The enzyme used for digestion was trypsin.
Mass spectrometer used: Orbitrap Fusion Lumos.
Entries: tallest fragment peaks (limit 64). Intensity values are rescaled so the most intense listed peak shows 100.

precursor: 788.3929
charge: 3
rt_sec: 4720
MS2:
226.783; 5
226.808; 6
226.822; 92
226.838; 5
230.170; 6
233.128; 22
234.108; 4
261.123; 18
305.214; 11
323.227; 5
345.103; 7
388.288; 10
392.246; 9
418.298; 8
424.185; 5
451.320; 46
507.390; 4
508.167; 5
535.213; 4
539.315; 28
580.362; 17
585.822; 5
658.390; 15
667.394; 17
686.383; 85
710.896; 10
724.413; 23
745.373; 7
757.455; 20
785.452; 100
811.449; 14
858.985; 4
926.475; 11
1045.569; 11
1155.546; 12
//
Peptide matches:
1) [TMTpro]-SFFVPYYNDDSGSEK[TMTpro] (prob. 99%)
Modified residues: a TMTpro tag on the N-terminus and a TMTpro tag on K15
Precursor error: -1.9 ppm
Bond coverage: 12 of 14
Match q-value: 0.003
Order not fixed by the main ion series: P5-Y6, N8-D9
Peak identities: 233.128 -> int PY-CO | 261.123 -> int PY | 305.214 -> tag ion | 345.103 -> int NDD | 392.246 -> b1 | 424.185 -> int PYY | 451.320 -> y1 | 508.167 -> int YNDD | 539.315 -> b2 | 580.362 -> y2 | 658.390 -> a3 | 667.394 -> y3 | 686.383 -> b3 | 724.413 -> y4 | 757.455 -> a4 | 785.452 -> b4 | 811.449 -> y5 | 926.475 -> y6 | 1045.569 -> b6 | 1155.546 -> y8